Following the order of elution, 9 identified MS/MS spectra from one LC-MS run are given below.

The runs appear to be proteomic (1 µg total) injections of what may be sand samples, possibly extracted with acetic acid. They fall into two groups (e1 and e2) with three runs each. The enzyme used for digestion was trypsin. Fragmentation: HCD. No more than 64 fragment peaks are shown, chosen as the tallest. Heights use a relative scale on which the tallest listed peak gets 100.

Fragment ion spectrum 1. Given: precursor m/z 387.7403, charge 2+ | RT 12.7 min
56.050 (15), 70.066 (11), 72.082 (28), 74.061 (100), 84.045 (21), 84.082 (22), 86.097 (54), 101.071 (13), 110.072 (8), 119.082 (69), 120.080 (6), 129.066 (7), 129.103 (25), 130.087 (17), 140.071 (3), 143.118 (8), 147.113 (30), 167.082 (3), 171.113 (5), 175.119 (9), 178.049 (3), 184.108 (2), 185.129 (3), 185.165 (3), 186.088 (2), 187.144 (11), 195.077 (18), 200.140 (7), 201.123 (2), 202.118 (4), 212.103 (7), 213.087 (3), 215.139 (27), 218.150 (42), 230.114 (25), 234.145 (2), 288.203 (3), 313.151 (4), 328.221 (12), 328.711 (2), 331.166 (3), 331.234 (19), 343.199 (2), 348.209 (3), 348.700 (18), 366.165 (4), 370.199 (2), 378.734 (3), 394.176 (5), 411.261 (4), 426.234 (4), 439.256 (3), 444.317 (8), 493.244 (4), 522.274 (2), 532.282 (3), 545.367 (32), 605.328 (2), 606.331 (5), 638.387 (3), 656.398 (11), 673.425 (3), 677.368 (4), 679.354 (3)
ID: TQTLIAK, very high, 99%
Modified residues: none; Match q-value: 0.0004; Neutral mass: 773.466 Da
Matched peaks: y1 (147.113), y2 (218.150), y3 (331.234), y4 (444.317), y5 (545.367), y6 (673.425), b2 (230.114), y1-18 (129.103), y1-17 (130.087), y2-18 (200.140), y2-17 (201.123), y6-17 (656.398), b2-18 (212.103), b2-17 (213.087), b3-18 (313.151), b4-18 (426.234), a1 (74.061), a2 (202.118), parent-18(2+) (378.734), internal-IA (185.129), internal-TL-28 (187.144), internal-TL (215.139), internal-TLI (328.221), internal-QTL (343.199), imm(Q-17) (84.045), imm(K-17) (84.082), imm(L/I) (86.097), imm(Q) (101.071)

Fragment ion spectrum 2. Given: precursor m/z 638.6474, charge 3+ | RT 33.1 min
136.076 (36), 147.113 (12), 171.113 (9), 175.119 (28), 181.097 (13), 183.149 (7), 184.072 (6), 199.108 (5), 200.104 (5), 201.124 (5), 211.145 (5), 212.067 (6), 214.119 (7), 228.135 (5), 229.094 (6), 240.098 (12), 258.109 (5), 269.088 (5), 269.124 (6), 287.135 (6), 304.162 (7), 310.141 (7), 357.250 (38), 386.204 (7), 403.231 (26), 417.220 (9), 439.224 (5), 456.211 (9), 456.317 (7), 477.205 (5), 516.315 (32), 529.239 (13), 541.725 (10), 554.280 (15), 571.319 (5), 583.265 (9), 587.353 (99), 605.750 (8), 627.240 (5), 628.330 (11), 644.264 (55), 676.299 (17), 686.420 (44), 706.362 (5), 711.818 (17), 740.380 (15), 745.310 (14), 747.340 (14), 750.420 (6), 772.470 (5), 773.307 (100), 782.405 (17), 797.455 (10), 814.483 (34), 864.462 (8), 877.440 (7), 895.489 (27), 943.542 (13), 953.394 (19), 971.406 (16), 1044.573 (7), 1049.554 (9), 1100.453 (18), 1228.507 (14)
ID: REQDDEPTEQVAIVER, very high, 99%
Modified residues: none; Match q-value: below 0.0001; Neutral mass: 1912.920 Da
Matched peaks: y1 (175.119), y2 (304.162), y3 (403.231), y4 (516.315), y5 (587.353), y6 (686.420), y7 (814.483), y9 (1044.573), y10(2+) (571.319), b4 (529.239), b5 (644.264), b6 (773.307), b8 (971.406), b9 (1100.453), b10 (1228.507), y2-17 (287.135), y3-17 (386.204), y7-17 (797.455), b2-17 (269.124), b5-17 (627.240), b8-18 (953.394), b8-18(2+) (477.205), b9-18(2+) (541.725), b10-18(2+) (605.750), a6 (745.310), internal-VA (171.113), internal-PT-18 (181.097), internal-PT (199.108), internal-QV (228.135), internal-EQ-18 (240.098), internal-EQ (258.109), internal-PTEQ (456.211)
Another precursor seems to contribute: KGDEVVPGLYAAGEC(+57.02)GAHSVHGANR (4+, m/z 638.56): y4 (417.220), y5 (554.280), b6 (628.330), y7 (740.380), b8 (782.405), y8 (877.440), b9 (895.489)

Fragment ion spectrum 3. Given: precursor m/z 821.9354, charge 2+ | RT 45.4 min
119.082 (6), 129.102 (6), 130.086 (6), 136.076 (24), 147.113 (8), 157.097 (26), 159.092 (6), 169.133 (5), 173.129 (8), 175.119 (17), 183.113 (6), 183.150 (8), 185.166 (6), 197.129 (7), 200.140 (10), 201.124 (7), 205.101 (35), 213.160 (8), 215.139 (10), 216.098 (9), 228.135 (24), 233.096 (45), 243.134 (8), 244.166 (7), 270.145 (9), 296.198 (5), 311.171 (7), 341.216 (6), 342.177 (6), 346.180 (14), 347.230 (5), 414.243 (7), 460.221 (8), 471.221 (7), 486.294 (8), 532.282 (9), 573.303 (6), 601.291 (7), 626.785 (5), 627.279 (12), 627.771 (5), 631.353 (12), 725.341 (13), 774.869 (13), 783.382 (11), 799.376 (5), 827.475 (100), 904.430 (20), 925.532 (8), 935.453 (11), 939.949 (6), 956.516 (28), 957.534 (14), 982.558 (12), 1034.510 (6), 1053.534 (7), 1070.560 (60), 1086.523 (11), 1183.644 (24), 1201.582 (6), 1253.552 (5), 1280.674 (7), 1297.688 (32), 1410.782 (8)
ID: TMINLNEPVVNSGVR, very high, 99%
Modified residues: none; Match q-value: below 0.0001; Neutral mass: 1641.856 Da
Matched peaks: y1 (175.119), y5 (532.282), y6 (631.353), y8 (827.475), y8(2+) (414.243), y9 (956.516), y10 (1070.560), y11 (1183.644), y12 (1297.688), y13 (1410.782), b2 (233.096), b3 (346.180), b4 (460.221), b5 (573.303), y10-17 (1053.534), a2 (205.101), internal-GV-28 (129.102), internal-GV (157.097), internal-PV-28 (169.133), internal-PV (197.129), internal-IN-28 (200.140), internal-IN (228.135), internal-PVV (296.198), internal-INL (341.216), internal-NLN (342.177), internal-NLNE (471.221)

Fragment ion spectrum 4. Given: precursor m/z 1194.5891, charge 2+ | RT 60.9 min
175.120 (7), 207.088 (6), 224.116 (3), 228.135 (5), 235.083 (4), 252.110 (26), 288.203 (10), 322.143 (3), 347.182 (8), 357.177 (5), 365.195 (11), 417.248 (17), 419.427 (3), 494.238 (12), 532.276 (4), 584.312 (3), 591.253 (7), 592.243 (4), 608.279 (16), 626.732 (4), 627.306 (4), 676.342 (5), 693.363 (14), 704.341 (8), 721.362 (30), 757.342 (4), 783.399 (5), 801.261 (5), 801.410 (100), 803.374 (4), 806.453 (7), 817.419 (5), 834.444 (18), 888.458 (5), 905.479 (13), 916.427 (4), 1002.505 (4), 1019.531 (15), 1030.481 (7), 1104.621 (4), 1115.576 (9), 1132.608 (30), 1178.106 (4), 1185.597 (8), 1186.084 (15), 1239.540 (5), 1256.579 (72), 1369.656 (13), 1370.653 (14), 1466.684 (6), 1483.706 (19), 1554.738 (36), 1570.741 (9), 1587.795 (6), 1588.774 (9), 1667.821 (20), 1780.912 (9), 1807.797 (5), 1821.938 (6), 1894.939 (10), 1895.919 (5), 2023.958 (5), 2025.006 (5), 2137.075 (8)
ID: HNLENLLANLPENDPTADELR, high, 90%
Modified residues: none; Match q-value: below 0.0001; Neutral mass: 2387.164 Da
Matched peaks: y1 (175.120), y2 (288.203), y3 (417.248), y4 (532.276), y7 (801.410), y8 (916.427), y9 (1030.481), y11 (1256.579), y12 (1369.656), y13 (1483.706), y14 (1554.738), y15 (1667.821), y16 (1780.912), y17 (1894.939), y18 (2023.958), y19 (2137.075), b2 (252.110), b3 (365.195), b4 (494.238), b5 (608.279), b6 (721.362), b7 (834.444), b8 (905.479), b9 (1019.531), b10 (1132.608), b14 (1587.795), y7-18 (783.399), y11-17 (1239.540), y12-18(2+) (676.342), y13-17 (1466.684), b2-17 (235.083), b3-18 (347.182), b5-17 (591.253), b6-17 (704.341), b7-17 (817.419), b8-17 (888.458), b9-17 (1002.505), b10-17 (1115.576), b14-17 (1570.741), a2 (224.116), a6 (693.363), a7 (806.453), a10 (1104.621), parent-18(2+) (1185.597), parent-17(2+) (1186.084), internal-NL (228.135), internal-NLE (357.177), y12 iso1 (1370.653)

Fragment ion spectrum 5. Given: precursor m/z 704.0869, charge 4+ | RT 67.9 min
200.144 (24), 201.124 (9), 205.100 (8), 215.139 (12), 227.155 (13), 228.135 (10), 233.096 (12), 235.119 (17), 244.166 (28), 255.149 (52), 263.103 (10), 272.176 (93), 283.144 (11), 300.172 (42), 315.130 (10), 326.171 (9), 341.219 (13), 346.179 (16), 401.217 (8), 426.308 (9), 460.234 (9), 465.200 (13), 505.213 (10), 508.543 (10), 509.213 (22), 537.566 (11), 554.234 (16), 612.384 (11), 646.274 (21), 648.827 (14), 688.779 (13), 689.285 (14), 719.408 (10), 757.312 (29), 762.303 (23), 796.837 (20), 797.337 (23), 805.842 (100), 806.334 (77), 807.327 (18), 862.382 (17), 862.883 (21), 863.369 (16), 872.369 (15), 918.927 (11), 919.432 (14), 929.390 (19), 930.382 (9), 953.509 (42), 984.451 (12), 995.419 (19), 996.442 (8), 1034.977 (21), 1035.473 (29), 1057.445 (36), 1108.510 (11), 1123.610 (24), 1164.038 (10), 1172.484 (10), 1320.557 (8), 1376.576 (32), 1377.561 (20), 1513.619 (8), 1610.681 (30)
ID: WLTSSGLTMLLPHGFDGAGPEHSSC(+57.02)R, very high, 99%
Modified residues: carbamidomethylation on C25; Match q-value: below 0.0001; Neutral mass: 2812.318 Da
Matched peaks: y4 (509.213), y5 (646.274), y7 (872.369), y8 (929.390), y8(2+) (465.200), y10 (1057.445), y11 (1172.484), y13 (1376.576), y13(2+) (688.779), y14 (1513.619), y14(2+) (757.312), y14(3+) (505.213), y15 (1610.681), y15(2+) (805.842), y15(3+) (537.566), y16(2+) (862.382), y17(2+) (918.927), y18(2+) (984.451), y19(2+) (1034.977), b2 (300.172), b3 (401.217), y5-17(2+) (315.130), y15-18(2+) (796.837), y15-17(2+) (797.337), a2 (272.176), internal-TM-28 (205.100), internal-LT (215.139), internal-TM (233.096), internal-PH (235.119), internal-FD (263.103), internal-LTM (346.179), internal-PHGFD (554.234), y13(2+) iso1 (689.285), y16(2+) iso1 (862.883), y17(2+) iso1 (919.432), y19(2+) iso1 (1035.473)

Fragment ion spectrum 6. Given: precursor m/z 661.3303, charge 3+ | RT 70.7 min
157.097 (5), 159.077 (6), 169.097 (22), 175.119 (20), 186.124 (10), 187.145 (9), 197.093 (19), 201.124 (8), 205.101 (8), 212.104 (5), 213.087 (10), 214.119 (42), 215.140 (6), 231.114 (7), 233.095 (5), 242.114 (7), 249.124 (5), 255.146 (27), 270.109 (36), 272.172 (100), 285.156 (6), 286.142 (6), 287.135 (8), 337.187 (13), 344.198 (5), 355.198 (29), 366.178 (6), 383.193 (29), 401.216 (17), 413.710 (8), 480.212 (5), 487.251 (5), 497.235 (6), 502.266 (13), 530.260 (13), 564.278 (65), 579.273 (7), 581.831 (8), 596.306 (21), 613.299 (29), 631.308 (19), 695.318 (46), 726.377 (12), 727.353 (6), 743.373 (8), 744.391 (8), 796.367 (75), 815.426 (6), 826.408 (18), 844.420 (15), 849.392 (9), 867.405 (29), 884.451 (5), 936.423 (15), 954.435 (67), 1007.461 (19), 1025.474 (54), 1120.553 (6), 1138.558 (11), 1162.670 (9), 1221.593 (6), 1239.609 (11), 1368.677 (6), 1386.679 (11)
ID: VNPDGIFTIASATMYEPR, very high, 99%
Modified residues: none; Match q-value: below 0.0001; Neutral mass: 1980.969 Da
Matched peaks: y1 (175.119), y2 (272.172), y3 (401.216), y4 (564.278), y5 (695.318), y6 (796.367), y7 (867.405), y8 (954.435), y9 (1025.474), y10 (1138.558), y11 (1239.609), y12 (1386.679), b2 (214.119), b6 (596.306), b7 (743.373), b8 (844.420), y2-17 (255.146), y7-18 (849.392), y8-18 (936.423), y9-18 (1007.461), y10-18 (1120.553), y11-18 (1221.593), b2-17 (197.093), b6-17 (579.273), b8-18 (826.408), a2 (186.124), internal-AS (159.077), internal-TI-28 (187.145), internal-TM-28 (205.101), internal-NP (212.104), internal-PD (213.087), internal-TI (215.140), internal-FT-18 (231.114), internal-TM (233.095), internal-FT (249.124), internal-PDG (270.109), internal-DGI (286.142), internal-PDGI (383.193), internal-PDGIF (530.260), internal-PDGIFT (631.308)

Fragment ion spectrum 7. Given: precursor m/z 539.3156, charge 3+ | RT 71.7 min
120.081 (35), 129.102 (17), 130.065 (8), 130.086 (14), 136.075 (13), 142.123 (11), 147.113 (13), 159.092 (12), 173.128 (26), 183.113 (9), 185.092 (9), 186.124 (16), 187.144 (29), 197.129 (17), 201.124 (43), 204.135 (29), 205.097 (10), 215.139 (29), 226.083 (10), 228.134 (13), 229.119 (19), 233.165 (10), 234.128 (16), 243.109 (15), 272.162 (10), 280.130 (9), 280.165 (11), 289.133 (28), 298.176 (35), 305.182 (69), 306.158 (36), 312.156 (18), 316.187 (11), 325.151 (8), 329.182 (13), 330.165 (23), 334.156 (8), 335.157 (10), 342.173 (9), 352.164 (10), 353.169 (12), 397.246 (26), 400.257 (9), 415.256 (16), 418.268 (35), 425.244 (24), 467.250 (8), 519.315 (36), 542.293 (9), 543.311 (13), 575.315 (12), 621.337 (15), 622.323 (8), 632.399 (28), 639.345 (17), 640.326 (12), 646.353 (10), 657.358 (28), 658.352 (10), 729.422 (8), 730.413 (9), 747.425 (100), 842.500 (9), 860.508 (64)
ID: LTTVQNVLDLTLTGK, very high, 99%
Modified residues: none; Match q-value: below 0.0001; Neutral mass: 1614.925 Da
Matched peaks: y1 (147.113), y2 (204.135), y3 (305.182), y4 (418.268), y5 (519.315), y6 (632.399), y7 (747.425), y8 (860.508), b2 (215.139), b3 (316.187), b4 (415.256), b5 (543.311), b6 (657.358), y1-18 (129.102), y1-17 (130.086), y2-18 (186.124), y4-18 (400.257), y4-17(2+) (201.124), y7-18 (729.422), y8-18 (842.500), b2-18 (197.129), b3-18 (298.176), b4-18 (397.246), b6-18 (639.345), b6-17 (640.326), a2 (187.144), internal-VQ (228.134), internal-LD (229.119), internal-QN (243.109), internal-LTG (272.162), internal-DLT-18 (312.156), internal-TVQ (329.182), internal-DLT (330.165)

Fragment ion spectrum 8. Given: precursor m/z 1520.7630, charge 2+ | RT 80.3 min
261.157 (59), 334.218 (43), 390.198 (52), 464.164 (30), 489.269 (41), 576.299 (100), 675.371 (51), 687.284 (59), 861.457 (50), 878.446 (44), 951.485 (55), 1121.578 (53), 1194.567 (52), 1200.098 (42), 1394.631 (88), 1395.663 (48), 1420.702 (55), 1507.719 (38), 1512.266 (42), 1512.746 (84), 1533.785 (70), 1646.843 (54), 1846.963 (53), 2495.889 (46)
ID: GNILNQHTLENWLLAEQDFEVSVENK, high, 90%
Modified residues: none; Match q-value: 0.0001; Neutral mass: 3039.511 Da
Matched peaks: y2 (261.157), y3 (390.198), y4 (489.269), y5 (576.299), y6 (675.371), y8 (951.485), y10 (1194.567), y12 (1394.631), y13 (1507.719), b8 (878.446), b12 (1420.702), b13 (1533.785), b14 (1646.843), b16 (1846.963), parent-17(2+) (1512.266)

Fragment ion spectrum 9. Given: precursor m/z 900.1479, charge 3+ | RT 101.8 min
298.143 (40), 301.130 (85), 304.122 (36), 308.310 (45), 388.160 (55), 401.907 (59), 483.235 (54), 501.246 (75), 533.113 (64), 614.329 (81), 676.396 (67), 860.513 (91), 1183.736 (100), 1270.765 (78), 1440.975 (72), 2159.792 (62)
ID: WNSLIPQGQC(+57.02)MLSPLIIAILDTSK, high, 90%
Modified residues: carbamidomethylation on C10; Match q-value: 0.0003; Neutral mass: 2697.422 Da
Matched peaks: y6 (676.396), y8 (860.513), y11 (1183.736), y12 (1270.765), b2 (301.130), b3 (388.160), b4 (501.246), b5 (614.329), b4-18 (483.235)